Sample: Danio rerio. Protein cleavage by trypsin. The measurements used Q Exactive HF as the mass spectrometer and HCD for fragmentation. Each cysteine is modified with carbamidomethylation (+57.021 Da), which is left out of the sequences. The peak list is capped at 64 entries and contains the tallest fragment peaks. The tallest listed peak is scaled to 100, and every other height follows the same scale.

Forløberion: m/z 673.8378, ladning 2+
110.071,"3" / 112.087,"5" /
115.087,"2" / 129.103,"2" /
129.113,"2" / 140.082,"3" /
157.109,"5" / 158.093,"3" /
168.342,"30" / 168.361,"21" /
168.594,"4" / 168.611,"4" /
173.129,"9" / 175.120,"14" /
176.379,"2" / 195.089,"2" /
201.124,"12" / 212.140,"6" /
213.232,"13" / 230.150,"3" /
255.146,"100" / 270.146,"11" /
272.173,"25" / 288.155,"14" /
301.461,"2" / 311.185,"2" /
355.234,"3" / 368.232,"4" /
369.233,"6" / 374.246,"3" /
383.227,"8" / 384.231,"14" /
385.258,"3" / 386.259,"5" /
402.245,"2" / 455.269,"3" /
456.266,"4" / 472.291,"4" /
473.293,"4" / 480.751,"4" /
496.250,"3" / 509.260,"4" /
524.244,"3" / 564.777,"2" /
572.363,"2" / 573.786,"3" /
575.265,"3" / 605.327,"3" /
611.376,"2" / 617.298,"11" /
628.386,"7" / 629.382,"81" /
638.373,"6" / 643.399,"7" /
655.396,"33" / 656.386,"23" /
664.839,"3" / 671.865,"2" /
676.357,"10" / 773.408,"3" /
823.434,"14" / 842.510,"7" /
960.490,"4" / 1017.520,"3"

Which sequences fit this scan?
ISEGHFASETIR
Conf.: 0.99
Competing matches: none found

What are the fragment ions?
110.071 -> immonium H; 112.087 -> immonium R-NH3; 129.113 -> immonium R; 157.109 -> y1-H2O; 158.093 -> y1-NH3; 173.129 -> a2; 175.120 -> y1; 201.124 -> b2; 480.751 -> y8(2+); 496.250 -> a5; 509.260 -> y9(2+); 524.244 -> b5; 564.777 -> y10-H2O(2+); 573.786 -> y10(2+); 605.327 -> y5; 617.298 -> y11(2+); 664.839 -> p-H2O(2+); 823.434 -> y7; 960.490 -> y8; 1017.520 -> y9

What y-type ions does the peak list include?
y1, y5, y7, y8, y9, y10 and y11.

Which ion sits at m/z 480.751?
m/z 480.751 = y8(2+); the last 8 residues (HFASETIR), charge 2+.

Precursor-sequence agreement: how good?
Compared with the calculated m/z (673.8386), the error amounts to -1.2 ppm.